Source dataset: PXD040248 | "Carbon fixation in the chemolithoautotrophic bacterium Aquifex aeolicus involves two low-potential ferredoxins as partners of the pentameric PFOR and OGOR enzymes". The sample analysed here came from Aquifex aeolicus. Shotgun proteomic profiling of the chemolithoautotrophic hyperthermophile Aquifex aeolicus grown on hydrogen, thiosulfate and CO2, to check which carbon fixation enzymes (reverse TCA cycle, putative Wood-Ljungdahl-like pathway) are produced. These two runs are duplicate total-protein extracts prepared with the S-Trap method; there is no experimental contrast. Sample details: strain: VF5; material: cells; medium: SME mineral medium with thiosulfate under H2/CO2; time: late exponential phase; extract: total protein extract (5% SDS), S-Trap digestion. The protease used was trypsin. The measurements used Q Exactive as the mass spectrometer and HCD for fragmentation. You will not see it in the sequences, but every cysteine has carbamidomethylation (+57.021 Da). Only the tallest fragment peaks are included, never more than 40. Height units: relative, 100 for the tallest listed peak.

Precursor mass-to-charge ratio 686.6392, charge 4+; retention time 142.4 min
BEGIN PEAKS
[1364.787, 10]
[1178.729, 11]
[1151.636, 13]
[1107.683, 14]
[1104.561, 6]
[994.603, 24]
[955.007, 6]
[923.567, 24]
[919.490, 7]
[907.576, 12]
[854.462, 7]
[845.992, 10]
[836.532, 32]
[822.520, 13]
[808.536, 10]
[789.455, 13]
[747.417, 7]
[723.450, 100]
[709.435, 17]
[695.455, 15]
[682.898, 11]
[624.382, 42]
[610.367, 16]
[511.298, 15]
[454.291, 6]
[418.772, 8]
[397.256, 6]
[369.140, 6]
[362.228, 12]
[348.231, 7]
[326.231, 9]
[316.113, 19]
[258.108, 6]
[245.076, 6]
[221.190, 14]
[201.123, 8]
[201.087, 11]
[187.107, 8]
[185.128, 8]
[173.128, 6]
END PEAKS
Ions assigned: 185.128 -> int. IA, 201.087 -> int. AE, 245.076 -> int. ED, 258.108 -> int. GEA, 316.113 -> int. AED, 362.228 -> b7++, 397.256 -> y3, 418.772 -> b8++, 454.291 -> b9++, 511.298 -> b5, 610.367 -> y5, 624.382 -> b6, 682.898 -> y13++, 695.455 -> a7, 709.435 -> y6, 723.450 -> b7, 747.417 -> y14++, 808.536 -> a8, 822.520 -> y7, 836.532 -> b8, 854.462 -> y16++, 907.576 -> b9, 923.567 -> y8, 994.603 -> y9, 1107.683 -> y10, 1151.636 -> b11, 1178.729 -> y11, 1364.787 -> y13
Proposed peptide: SGRPLLVIAEDVEGEALATLVVNHIK
P(correct): 99%
Alternative assignments: none found
Modifications: none; Precursor error: -0.1 ppm; Share of listed intensity explained: 83%; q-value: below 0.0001; From protein: Chaperonin GroEL (groEL, O67943); Location: 243-268; Taxon: Aquifex aeolicus